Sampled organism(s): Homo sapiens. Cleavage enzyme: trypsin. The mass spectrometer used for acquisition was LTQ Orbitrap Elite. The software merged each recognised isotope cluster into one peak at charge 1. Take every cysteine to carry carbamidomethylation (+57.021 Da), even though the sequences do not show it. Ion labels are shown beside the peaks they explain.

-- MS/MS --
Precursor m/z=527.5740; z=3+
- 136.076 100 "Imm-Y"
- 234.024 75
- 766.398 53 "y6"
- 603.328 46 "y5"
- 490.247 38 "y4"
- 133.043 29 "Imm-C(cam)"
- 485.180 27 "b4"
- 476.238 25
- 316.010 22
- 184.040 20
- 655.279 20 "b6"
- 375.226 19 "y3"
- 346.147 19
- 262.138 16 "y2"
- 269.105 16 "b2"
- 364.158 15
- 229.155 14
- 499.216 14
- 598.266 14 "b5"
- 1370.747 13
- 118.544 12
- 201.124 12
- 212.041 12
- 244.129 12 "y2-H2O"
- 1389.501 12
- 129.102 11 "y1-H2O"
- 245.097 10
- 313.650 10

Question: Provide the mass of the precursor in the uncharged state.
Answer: First m/z − 1.00728, then × 3: 1579.700 Da.

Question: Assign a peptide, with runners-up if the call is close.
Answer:
1. MHDTIGCYLDIDK - very high

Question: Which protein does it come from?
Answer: ATP-dependent RNA helicase DDX1 (DDX1, Q92499), residues 188 to 200.

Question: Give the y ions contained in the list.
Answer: y2, y3, y4, y5 and y6.

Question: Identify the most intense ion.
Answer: m/z 136.076 is due to Imm-Y, that is, the immonium ion of tyrosine.

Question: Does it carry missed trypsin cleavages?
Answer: None.